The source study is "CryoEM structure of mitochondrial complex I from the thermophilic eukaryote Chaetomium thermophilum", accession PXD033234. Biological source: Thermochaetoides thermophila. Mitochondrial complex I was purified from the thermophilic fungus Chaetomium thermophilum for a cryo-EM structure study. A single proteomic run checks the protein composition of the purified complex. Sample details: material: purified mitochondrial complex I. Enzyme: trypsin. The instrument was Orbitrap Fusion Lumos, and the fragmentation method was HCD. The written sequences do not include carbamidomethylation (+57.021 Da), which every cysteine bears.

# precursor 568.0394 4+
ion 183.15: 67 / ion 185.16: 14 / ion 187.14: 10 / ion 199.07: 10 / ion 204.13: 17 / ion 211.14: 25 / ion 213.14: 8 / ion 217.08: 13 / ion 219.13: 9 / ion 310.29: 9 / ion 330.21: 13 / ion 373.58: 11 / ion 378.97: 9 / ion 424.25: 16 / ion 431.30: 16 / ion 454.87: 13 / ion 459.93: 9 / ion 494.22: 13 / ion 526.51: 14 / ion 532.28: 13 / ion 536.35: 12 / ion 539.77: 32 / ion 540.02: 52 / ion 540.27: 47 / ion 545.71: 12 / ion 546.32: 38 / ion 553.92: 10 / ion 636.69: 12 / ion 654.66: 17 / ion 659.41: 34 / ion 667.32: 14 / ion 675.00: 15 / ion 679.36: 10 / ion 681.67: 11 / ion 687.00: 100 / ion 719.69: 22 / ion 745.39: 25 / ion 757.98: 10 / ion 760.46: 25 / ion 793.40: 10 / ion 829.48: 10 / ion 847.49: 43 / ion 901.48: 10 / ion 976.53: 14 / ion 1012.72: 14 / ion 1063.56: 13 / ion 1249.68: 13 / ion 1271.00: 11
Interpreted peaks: y2 (204.13), y4 (431.30), y5 (546.32), y6 (659.41), y6++ (330.21), y7 (760.46), y8 (847.49), y8++ (424.25), y9 (976.53), y10 (1063.56), y17+++ (654.66), y18+++ (687.00), y19++++ (539.77), b2 (211.14), y8-H2O (829.48), a2 (183.15), int(ES-H2O) (199.07), int(ES) (217.08), y19++++ M+1 (540.02), y19++++ M+2 (540.27)
Best candidate: LPPPKNWDEESESTIDKVGK (very strong)
Modifications: none; Error: +0.5 ppm; Explained intensity: 64%; Cleavages seen: 11 of 19; From protein: Oxidoreductase-like protein (CTHT_0050220, G0SBG8)